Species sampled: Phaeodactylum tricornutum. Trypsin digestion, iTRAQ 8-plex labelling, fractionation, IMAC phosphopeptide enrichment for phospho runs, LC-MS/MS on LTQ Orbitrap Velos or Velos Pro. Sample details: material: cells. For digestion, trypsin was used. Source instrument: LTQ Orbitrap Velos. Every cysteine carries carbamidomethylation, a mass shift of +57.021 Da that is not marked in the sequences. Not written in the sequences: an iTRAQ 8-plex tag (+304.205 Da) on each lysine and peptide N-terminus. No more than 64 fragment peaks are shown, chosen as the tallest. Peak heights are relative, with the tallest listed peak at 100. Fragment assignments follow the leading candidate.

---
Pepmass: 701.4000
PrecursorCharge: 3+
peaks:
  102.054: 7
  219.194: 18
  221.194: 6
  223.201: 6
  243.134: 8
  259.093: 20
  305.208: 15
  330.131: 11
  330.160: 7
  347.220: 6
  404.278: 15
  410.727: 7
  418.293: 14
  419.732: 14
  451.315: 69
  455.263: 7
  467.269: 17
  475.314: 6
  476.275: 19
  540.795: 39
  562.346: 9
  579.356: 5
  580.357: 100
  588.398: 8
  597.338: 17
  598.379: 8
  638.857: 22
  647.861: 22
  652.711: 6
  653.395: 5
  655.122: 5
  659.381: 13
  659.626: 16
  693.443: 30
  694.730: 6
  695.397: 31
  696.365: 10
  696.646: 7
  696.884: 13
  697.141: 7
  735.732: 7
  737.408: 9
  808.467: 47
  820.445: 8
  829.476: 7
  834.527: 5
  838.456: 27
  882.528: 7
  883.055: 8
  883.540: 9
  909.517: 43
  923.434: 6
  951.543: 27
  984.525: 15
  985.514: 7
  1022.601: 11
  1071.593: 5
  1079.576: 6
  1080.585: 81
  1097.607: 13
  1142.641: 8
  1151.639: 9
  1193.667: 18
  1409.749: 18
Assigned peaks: 102.054 E immonium, 243.134 LE internal, 305.208 intact tag, 347.220 y3²⁺, 404.278 b1, 451.315 y1, 455.263 y5²⁺, 475.314 b2, 562.346 y2-H2O, 580.357 y2, 693.443 y3, 695.397 precursor-H2O³⁺, 737.408 b4, 808.467 y4, 820.445 b5-H2O, 838.456 b5, 909.517 y5, 951.543 b6, 1022.601 y6, 1080.585 b7, 1151.639 y7, 1193.667 b8, 1409.749 b10
Top hit: VAFDTLELTDIEK
Posterior probability: 99%
Monoisotopic mass: 2101.1768 Da
Precursor mass error: +0.6 ppm
Share of listed intensity explained: 57%
Source protein: DUF1995 domain-containing protein (PTTT1_LOCUS54651, A0A8J9SH41)
Location: 322-334
Neutral mass: 2101.178 Da
Order taken from the database: F3-D4